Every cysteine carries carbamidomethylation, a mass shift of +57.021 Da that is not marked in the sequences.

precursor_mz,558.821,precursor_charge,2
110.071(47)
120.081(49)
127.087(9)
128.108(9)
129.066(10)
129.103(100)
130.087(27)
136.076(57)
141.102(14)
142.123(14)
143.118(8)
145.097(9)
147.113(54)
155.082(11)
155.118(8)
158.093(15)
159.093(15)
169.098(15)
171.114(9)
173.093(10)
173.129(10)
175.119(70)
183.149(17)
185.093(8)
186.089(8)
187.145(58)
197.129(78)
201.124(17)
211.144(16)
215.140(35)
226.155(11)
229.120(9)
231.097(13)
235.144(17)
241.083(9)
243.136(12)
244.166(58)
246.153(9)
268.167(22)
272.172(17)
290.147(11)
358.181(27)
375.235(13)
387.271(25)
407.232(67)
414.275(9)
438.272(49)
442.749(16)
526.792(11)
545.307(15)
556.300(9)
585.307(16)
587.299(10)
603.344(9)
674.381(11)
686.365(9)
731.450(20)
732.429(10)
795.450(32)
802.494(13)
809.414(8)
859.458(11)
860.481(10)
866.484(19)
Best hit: M(ox)LPARLPFR, probability 60%
Explained peaks:
175.119,y1
358.181,b3
585.307,b5
795.450,b7
158.093,y1-NH3
197.129,b2-CH4SO
120.081,imm F

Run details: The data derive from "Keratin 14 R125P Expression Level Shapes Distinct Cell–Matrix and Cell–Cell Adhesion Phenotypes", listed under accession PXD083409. The sample was taken from Homo sapiens. The proteins had been digested by trypsin. For these measurements the instrument was Q Exactive HF.